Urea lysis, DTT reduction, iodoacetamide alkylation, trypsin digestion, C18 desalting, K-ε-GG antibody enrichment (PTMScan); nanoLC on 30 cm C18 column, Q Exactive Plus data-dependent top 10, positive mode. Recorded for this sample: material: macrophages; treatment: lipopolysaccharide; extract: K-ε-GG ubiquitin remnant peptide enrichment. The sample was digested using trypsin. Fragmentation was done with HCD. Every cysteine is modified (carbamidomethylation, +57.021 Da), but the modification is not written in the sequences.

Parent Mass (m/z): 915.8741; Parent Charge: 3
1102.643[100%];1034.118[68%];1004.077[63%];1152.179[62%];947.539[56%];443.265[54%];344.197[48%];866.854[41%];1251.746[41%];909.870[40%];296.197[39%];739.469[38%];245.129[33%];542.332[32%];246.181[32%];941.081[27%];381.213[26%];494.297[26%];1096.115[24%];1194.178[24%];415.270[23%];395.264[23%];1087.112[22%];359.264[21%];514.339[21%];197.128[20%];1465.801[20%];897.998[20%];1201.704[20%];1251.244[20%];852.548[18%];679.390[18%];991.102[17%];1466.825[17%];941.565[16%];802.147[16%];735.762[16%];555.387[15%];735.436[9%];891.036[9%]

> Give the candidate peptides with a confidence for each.
FPVVVHSVTPSLRDFLVIPSPVLVK
Confidence: secure, 98%

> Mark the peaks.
[(197.128, "PV internal"), (245.129, "b2"), (246.181, "y2"), (296.197, "PVV internal"), (344.197, "b3"), (359.264, "y3"), (381.213, "PSPV internal"), (395.264, "PVVV internal"), (415.270, "a4"), (443.265, "b4"), (494.297, "PSPVL internal"), (514.339, "a5"), (542.332, "b5"), (555.387, "y5"), (679.390, "b6"), (739.469, "y7"), (852.548, "y8"), (866.854, "y24(3+)"), (897.998, "b16(2+)"), (909.870, "prec-18(3+)"), (947.539, "b17(2+)"), (1004.077, "b18(2+)"), (1034.118, "y19(2+)"), (1087.112, "b20-18(2+)"), (1096.115, "b20(2+)"), (1102.643, "y20(2+)"), (1152.179, "y21(2+)"), (1194.178, "b22(2+)"), (1201.704, "y22(2+)"), (1251.244, "y23(2+)"), (1251.746, "y23(2+) 13C")]